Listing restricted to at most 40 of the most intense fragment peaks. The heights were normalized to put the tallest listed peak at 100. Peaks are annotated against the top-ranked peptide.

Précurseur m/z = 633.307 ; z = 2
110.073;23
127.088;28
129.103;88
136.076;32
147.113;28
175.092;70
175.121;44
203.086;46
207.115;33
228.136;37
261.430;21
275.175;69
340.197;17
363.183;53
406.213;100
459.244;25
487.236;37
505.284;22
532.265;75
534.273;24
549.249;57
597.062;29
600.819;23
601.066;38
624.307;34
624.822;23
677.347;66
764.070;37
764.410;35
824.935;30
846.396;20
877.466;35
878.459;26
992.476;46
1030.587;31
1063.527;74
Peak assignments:
ion	m/z
y1	175.121
y3	363.183
y5	549.249
y6	677.347
y8	877.466
y9	992.476
y10	1063.527
y10++	532.265
b2	203.086
a2	175.092
parent-H2O++	624.307
Sequence: AMADSLKADMGR, firm, 99%
Mods: none
Explained intensity: 41%
Protein: Chemotaxis protein (C3Y92_14070, A0A4P6HNE6)
Neutral mass: 1264.599 Da
Residues whose order the peaks leave open: A1-M2, S5-L6, A8-D9, M10-G11

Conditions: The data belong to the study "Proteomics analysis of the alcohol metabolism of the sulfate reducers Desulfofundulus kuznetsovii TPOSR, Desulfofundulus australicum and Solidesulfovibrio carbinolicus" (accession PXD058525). Sample details: material: cells; genotype: wild type; treatment: electron donor: ethanol; dose: 20 mM; medium: sulfate basal medium with cobalt and vitamin B12; time: mid-exponential phase. Proteolysis was carried out with trypsin. For these measurements the instrument was Orbitrap Exploris 480 and fragmentation was done by HCD.